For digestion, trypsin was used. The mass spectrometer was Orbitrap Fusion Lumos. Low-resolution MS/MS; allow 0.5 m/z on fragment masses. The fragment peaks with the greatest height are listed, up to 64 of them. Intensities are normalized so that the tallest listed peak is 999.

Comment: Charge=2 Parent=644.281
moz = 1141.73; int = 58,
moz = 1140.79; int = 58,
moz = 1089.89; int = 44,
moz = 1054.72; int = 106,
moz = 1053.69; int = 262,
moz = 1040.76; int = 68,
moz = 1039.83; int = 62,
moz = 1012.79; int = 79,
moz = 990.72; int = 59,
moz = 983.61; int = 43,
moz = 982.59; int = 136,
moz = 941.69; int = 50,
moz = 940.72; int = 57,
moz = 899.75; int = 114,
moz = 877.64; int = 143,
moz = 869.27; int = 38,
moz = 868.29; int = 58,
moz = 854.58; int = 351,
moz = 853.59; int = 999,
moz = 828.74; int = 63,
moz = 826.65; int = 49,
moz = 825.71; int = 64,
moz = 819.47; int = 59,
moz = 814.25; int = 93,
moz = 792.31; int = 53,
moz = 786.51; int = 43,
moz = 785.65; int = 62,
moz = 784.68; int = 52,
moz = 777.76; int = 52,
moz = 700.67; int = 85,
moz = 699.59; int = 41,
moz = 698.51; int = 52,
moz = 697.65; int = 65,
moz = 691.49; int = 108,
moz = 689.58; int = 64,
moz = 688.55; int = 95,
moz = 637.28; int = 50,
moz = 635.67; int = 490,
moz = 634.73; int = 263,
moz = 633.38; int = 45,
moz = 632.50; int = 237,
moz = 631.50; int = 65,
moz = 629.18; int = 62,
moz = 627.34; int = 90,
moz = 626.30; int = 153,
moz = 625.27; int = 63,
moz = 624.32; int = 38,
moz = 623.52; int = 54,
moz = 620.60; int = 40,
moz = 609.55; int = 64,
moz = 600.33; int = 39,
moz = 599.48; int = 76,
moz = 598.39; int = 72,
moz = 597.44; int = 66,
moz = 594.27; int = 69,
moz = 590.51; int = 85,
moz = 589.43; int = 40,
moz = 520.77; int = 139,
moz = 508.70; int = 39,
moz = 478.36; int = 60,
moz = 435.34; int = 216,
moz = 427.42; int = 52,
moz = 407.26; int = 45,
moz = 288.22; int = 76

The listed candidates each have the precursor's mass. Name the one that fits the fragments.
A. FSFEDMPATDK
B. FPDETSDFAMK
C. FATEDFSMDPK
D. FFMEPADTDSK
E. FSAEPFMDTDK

FSAEPFMDTDK, choice E. Matched b and y fragment ions: 6 for A, 5 for B, 2 for C, 3 for D and 9 for E.

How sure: 99%
Explained peaks: 288.22 -> b3-18 | 407.26 -> a4 | 435.34 -> b4 | 478.36 -> y4 | 609.55 -> y5 | 635.67 -> prec-18(2+) | 853.59 -> y7 | 854.58 -> y7 isotope | 982.59 -> y8 | 983.61 -> y8 isotope | 1053.69 -> y9 | 1054.72 -> y9 isotope | 1140.79 -> y10